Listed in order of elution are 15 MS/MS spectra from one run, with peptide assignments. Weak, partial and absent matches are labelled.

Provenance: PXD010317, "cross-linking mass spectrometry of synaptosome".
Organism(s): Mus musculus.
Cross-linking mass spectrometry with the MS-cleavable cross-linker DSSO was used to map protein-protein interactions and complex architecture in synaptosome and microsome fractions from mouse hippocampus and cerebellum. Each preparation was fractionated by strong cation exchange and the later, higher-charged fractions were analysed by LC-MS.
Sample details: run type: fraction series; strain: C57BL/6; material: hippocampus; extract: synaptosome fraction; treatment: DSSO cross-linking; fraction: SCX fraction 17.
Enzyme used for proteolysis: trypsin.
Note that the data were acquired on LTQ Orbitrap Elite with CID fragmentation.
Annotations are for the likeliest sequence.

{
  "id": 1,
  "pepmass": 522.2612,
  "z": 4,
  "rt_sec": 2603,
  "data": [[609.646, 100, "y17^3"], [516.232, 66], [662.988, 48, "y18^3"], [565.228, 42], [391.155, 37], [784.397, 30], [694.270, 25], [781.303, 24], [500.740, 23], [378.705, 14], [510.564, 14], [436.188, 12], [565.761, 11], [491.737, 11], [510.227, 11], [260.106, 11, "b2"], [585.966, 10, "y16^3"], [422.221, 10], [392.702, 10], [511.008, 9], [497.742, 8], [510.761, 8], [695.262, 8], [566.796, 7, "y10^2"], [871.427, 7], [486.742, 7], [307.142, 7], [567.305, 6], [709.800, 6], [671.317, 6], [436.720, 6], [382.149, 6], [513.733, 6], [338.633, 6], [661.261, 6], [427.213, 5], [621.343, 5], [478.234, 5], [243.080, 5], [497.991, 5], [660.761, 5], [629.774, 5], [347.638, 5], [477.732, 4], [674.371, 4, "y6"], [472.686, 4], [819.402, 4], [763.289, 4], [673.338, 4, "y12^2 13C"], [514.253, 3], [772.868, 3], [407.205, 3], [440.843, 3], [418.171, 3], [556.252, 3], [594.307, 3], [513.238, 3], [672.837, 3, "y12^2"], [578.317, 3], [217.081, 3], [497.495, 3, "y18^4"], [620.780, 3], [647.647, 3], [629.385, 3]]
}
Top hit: VC(cam)AGRPTPDS(fo)QSKPSETLK
Confidence in the match: very low
Alternative assignments: VC(cam)AGRPTPDSQS(fo)KPSETLK - very low

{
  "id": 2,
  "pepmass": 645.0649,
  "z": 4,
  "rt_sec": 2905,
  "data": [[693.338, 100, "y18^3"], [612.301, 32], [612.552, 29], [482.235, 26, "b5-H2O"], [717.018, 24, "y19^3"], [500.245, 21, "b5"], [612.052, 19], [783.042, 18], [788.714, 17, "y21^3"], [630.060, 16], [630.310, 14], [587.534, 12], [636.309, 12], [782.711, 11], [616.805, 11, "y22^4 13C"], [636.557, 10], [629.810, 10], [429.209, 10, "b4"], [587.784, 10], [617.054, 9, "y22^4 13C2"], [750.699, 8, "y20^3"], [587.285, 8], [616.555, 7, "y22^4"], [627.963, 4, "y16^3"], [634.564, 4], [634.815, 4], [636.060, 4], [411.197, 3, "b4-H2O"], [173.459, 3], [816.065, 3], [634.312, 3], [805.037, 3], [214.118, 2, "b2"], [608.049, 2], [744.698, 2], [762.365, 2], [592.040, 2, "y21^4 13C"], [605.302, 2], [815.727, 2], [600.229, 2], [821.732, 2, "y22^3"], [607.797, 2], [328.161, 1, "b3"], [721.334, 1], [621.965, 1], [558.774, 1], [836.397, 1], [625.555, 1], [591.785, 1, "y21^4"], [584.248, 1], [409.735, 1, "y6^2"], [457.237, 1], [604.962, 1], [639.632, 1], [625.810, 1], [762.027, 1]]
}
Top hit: (carb)-AVNTAPVPGQTPHDESDRRTETR
Confidence in the match: low
Alternative assignments: -

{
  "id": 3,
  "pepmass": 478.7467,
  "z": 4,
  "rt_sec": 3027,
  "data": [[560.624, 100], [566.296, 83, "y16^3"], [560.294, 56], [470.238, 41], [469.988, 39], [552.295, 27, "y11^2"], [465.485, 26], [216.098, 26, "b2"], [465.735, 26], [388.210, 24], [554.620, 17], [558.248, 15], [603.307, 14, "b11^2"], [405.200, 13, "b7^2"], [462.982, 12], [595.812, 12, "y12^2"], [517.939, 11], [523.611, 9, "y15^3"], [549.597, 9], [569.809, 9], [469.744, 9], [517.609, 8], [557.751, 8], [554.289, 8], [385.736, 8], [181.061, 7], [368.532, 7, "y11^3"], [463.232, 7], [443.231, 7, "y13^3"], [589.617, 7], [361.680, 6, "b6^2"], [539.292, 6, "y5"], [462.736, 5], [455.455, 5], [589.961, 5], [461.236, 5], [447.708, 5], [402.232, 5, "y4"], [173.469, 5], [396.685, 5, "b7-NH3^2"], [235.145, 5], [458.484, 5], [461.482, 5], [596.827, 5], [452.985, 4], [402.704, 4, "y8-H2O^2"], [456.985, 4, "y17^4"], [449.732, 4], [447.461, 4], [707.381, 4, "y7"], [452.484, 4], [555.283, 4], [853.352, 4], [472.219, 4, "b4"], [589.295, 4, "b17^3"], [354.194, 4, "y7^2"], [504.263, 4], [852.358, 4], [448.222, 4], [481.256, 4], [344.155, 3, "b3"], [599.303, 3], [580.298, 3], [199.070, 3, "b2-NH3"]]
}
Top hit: SQQQLHSPALS(fo)PAHSPAK
Confidence in the match: fairly high
Alternative assignments: -
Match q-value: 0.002 | From protein: Protein bassoon (Bsn, O88737)

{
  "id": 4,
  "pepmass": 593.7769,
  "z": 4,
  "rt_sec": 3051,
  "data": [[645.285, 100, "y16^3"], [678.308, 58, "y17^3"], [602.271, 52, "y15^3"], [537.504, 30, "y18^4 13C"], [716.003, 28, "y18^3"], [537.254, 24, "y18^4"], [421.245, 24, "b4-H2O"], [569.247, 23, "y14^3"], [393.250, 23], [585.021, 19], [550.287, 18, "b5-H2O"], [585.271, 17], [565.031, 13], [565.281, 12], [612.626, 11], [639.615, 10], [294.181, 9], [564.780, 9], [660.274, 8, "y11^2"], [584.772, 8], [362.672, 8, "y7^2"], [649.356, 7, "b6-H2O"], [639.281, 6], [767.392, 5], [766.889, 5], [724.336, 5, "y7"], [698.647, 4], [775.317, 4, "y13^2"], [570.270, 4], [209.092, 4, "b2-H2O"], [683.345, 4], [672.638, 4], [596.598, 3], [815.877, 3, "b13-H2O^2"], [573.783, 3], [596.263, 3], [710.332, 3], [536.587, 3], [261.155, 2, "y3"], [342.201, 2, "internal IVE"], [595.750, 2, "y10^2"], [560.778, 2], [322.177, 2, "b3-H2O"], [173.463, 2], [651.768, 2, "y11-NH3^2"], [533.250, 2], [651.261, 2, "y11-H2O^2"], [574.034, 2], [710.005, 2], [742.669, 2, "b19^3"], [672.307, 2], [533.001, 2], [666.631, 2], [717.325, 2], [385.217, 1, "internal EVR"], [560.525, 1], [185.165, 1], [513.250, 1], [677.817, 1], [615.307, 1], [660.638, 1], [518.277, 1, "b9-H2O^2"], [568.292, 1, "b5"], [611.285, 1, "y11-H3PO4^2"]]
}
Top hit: EPIVEVRTEEERT(ph)PNHDGGK
Confidence in the match: fairly high
Alternative assignments: -
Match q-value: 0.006 | From protein: Neural cell adhesion molecule 1 (Ncam1, P13595)

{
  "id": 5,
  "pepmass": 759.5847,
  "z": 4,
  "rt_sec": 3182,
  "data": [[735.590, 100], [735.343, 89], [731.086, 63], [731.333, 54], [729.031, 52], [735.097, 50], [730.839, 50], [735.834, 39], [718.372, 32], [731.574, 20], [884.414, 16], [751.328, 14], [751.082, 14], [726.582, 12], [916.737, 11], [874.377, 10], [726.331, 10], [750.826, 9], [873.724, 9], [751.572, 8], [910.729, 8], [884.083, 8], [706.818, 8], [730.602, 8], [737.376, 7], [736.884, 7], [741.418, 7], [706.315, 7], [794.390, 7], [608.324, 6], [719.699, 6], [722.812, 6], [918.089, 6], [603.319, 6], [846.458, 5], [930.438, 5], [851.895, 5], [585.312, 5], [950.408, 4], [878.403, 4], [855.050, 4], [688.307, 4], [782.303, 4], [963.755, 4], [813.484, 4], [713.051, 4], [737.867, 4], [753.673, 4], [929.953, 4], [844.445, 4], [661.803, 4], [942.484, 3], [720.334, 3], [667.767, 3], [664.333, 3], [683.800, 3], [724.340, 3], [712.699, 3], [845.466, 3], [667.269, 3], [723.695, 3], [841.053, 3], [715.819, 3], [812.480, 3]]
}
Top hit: unknown

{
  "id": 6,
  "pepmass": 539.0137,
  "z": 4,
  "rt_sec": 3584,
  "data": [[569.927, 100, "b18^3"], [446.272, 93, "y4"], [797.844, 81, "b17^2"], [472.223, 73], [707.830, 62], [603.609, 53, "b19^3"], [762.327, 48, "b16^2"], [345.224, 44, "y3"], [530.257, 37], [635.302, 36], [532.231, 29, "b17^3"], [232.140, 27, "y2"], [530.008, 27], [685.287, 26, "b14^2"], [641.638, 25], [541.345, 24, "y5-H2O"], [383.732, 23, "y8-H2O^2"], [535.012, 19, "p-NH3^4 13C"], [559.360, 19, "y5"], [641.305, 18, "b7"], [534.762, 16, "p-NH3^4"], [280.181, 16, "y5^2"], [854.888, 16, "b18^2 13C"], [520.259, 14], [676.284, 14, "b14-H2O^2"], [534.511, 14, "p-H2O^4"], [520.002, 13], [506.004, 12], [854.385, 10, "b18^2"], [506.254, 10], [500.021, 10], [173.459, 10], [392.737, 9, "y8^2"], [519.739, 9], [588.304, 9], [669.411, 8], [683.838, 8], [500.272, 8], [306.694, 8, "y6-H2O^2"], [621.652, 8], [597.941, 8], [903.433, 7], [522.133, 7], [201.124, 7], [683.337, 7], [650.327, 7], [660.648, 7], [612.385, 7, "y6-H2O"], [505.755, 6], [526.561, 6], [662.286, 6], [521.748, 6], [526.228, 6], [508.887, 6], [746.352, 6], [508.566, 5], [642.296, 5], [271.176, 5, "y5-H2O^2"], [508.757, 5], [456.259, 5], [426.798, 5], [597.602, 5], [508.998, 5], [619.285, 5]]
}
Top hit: DASPGRGS(fo)HSQSSSPGALTLGR
Confidence in the match: very low
Alternative assignments: DASPGRGSHS(fo)QSSSPGALTLGR - very low; DASPGRGSHSQSSS(fo)PGALTLGR - very low; DASPGRGSHSQS(fo)SSPGALTLGR - very low

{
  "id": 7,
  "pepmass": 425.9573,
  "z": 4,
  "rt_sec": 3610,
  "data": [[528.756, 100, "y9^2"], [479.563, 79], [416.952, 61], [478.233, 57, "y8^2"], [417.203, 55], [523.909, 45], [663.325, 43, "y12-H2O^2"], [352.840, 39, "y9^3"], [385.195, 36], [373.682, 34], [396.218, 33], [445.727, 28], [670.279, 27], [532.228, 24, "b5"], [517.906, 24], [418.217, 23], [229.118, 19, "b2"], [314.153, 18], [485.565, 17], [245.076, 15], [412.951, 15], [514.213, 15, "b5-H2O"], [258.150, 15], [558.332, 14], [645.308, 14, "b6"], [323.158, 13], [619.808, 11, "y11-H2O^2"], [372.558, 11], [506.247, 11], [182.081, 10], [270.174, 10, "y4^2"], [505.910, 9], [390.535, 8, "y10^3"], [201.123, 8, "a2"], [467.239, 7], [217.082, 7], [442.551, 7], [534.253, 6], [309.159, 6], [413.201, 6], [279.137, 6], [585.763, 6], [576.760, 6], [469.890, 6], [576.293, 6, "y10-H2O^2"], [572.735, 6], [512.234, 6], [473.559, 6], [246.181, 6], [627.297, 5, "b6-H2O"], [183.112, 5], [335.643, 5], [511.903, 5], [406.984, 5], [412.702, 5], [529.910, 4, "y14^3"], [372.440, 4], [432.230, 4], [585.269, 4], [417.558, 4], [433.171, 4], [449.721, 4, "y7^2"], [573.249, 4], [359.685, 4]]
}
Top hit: IDESSLTGES(fo)DHVRK
Confidence in the match: fairly high
Alternative assignments: -
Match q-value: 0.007 | From protein: Calcium-transporting ATPase (Atp2b3, Q0VF55)

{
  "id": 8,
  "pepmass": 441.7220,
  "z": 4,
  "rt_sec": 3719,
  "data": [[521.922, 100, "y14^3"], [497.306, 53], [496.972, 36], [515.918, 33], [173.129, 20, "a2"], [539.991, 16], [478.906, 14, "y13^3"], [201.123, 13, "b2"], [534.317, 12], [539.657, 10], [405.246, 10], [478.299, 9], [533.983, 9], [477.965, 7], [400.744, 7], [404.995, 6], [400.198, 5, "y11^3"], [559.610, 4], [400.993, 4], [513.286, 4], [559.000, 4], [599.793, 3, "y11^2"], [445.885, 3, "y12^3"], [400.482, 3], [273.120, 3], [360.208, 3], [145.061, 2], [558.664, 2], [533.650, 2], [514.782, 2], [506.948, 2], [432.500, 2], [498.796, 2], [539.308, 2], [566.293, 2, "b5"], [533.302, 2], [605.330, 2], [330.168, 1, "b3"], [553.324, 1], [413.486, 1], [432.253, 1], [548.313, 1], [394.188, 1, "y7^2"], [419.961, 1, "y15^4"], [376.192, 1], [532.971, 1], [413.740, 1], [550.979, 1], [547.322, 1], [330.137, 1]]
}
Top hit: SLEVHPNSISVSDHSR
Confidence in the match: very low
Alternative assignments: -

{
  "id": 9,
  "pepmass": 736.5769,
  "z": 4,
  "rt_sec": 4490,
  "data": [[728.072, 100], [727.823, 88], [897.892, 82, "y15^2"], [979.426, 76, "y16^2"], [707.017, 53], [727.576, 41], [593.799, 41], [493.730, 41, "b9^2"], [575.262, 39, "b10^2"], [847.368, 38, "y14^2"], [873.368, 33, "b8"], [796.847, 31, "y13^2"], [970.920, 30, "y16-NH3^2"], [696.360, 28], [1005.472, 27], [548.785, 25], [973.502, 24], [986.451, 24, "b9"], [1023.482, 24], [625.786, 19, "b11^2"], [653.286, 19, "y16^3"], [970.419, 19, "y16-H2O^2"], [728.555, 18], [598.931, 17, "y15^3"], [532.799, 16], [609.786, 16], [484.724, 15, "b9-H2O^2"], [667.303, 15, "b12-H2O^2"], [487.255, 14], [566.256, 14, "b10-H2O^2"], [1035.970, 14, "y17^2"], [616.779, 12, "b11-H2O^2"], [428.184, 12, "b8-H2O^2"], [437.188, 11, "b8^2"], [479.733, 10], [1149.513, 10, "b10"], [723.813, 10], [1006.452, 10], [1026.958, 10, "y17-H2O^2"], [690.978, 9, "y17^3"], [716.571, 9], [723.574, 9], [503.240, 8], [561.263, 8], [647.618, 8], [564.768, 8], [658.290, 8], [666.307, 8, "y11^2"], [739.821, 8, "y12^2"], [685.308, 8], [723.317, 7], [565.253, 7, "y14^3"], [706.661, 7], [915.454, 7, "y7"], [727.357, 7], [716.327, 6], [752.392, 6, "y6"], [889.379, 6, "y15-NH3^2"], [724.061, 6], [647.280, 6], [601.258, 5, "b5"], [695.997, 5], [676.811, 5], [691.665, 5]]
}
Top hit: AREEN(deam)GSQLYTTNM(ox)C(cam)AGQYEELPHK
Confidence in the match: fairly high
Alternative assignments: -
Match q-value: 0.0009 | From protein: Metabotropic glycine receptor (Gpr158, Q8C419)

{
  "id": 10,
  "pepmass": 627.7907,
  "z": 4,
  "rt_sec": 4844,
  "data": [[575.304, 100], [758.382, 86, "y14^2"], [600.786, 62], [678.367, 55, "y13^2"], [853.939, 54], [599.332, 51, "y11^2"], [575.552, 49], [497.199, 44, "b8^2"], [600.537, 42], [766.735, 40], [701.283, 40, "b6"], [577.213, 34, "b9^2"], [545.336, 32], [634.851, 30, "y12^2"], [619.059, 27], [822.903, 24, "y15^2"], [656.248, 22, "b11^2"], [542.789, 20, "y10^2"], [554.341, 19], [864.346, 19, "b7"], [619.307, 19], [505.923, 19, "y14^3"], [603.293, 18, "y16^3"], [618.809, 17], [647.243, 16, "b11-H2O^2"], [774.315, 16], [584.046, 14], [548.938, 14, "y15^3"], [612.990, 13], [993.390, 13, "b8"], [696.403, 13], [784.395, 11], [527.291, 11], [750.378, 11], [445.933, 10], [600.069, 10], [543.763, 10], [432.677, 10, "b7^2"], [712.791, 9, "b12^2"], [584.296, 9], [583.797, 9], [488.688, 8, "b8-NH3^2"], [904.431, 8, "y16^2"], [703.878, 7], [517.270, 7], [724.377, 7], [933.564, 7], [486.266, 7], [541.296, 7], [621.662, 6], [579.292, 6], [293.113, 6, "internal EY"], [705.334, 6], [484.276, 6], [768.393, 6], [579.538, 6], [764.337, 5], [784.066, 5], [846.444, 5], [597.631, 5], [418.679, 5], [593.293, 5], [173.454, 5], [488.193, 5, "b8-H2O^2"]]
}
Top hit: RDQS(fo)GEYEC(cam)SALNDVAAPDVRK
Confidence in the match: very low
Alternative assignments: -

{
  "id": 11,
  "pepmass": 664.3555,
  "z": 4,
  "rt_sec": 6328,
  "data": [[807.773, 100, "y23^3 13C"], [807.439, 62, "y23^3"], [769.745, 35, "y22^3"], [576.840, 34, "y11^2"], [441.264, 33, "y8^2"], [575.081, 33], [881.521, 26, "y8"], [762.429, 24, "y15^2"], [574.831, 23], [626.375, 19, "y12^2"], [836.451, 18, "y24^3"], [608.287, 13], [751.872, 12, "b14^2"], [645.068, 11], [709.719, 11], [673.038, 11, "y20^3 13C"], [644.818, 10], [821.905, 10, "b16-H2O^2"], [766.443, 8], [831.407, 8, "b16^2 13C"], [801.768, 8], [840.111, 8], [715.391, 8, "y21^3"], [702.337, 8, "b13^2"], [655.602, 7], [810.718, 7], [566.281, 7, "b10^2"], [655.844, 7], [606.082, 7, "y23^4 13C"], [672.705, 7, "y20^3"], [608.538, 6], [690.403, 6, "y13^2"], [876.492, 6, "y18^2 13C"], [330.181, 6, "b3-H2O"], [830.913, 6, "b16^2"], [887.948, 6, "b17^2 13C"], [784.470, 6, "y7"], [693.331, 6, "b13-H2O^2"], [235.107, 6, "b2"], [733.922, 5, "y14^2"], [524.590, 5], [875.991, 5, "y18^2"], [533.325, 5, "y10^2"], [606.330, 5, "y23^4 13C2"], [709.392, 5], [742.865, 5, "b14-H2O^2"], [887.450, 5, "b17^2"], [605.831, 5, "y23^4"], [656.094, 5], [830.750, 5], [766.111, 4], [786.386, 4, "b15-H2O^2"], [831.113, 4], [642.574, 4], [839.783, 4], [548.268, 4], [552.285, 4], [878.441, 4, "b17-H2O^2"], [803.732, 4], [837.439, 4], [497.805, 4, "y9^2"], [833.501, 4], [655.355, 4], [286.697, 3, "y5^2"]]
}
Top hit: FSLYQHQGGLGSQVSALPPN(deam)GLVRK
Confidence in the match: fairly high
Alternative assignments: -
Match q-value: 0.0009 | From protein: Protein bassoon (Bsn, O88737)

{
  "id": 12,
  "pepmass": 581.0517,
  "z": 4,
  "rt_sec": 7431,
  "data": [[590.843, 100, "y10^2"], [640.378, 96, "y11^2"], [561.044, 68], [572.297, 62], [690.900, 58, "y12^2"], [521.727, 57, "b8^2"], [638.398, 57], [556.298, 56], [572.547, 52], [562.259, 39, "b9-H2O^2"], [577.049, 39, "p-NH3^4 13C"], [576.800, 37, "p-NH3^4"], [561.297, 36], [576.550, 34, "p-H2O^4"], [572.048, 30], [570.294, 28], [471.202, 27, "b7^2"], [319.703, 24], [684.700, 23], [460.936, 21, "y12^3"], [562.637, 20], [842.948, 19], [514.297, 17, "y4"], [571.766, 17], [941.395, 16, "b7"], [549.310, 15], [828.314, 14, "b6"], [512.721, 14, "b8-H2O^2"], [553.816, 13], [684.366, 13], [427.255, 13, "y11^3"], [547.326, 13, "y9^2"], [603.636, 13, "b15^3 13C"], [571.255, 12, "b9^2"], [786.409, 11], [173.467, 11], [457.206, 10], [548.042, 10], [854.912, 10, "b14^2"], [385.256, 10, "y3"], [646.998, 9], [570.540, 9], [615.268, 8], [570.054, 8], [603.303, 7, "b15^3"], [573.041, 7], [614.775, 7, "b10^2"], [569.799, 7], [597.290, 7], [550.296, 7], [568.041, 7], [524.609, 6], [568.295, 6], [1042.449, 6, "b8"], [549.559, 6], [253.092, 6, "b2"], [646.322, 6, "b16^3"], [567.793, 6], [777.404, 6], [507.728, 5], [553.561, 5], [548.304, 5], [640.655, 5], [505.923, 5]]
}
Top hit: DHLEW(diox)DLTVSRPLNVELPR
Confidence in the match: fairly high
Alternative assignments: -
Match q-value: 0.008 | From protein: Protein-serine O-palmitoleoyltransferase porcupine (Porcn, Q9JJJ7)

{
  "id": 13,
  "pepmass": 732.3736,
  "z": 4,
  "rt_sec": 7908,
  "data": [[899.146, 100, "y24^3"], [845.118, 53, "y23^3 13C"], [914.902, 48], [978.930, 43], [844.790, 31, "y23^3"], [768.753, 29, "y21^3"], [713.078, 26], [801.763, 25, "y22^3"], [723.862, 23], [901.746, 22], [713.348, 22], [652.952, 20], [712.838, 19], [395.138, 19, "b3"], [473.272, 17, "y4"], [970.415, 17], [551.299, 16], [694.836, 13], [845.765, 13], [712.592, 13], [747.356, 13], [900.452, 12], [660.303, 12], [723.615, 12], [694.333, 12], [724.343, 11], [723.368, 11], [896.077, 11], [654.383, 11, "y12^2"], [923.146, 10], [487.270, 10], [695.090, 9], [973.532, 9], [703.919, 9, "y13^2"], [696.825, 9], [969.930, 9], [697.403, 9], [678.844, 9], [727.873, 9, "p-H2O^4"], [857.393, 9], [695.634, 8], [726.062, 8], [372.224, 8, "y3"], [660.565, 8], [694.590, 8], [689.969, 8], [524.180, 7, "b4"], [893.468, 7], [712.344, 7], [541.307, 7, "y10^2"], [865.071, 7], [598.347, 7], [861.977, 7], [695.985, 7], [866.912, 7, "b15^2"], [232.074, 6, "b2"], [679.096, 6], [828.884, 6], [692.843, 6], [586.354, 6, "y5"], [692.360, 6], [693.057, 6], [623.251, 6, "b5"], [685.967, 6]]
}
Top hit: C(cam)AYEVTQAN(-nh3)GKWEVLIGSTHILTPQK
Confidence in the match: very low
Alternative assignments: -

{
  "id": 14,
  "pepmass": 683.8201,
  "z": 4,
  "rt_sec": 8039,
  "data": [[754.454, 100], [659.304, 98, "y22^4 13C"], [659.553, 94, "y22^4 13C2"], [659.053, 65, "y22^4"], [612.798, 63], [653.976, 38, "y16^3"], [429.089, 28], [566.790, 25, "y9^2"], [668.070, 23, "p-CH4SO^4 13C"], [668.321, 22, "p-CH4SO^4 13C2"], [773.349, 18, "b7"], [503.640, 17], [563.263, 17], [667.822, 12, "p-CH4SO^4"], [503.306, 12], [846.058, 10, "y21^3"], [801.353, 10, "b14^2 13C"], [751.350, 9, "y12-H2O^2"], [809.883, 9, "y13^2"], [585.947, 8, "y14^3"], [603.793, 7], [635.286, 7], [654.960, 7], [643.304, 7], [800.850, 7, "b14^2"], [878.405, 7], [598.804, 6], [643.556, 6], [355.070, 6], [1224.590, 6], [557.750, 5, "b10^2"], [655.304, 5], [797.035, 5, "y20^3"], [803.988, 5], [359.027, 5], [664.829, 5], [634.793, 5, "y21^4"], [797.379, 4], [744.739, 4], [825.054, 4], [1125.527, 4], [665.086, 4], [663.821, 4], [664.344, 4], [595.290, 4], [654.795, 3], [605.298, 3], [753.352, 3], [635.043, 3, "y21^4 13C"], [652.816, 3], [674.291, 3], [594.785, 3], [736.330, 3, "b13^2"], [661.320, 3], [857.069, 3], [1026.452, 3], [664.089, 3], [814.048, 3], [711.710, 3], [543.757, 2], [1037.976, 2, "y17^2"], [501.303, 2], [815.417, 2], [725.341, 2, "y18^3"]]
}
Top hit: VPM(ox)NTVDFGHVT(fo)EEWRDLQSAEK
Confidence in the match: very low
Alternative assignments: -

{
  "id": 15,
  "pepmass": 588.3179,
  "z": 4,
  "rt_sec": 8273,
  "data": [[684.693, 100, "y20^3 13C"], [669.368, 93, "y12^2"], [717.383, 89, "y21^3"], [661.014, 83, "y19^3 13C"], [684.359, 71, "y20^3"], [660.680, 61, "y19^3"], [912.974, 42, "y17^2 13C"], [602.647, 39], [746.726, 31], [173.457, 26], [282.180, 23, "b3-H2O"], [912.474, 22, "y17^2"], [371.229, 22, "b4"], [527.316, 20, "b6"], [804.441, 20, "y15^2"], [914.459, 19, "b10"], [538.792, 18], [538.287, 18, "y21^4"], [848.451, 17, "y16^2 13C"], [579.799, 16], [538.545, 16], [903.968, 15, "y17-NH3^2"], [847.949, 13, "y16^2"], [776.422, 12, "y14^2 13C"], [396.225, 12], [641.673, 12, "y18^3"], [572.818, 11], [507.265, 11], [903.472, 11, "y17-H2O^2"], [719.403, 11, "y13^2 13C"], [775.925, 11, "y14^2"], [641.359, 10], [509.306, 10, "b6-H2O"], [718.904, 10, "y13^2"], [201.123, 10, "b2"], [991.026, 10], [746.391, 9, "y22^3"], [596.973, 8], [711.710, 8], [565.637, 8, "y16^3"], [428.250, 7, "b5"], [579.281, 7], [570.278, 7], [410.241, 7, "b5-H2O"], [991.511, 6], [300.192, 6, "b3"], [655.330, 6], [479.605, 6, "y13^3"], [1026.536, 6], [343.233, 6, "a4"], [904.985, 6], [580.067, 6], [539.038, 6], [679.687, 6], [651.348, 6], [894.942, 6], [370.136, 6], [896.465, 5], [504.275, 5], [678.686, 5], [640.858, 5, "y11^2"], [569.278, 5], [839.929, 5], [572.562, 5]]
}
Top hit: ISVAGVT(fo)SGNVGYLAHAIHQVTK
Confidence in the match: medium
Alternative assignments: ISVAGVTS(fo)GNVGYLAHAIHQVTK - very low
From protein: Aspartate aminotransferase, mitochondrial (Got2, P05202)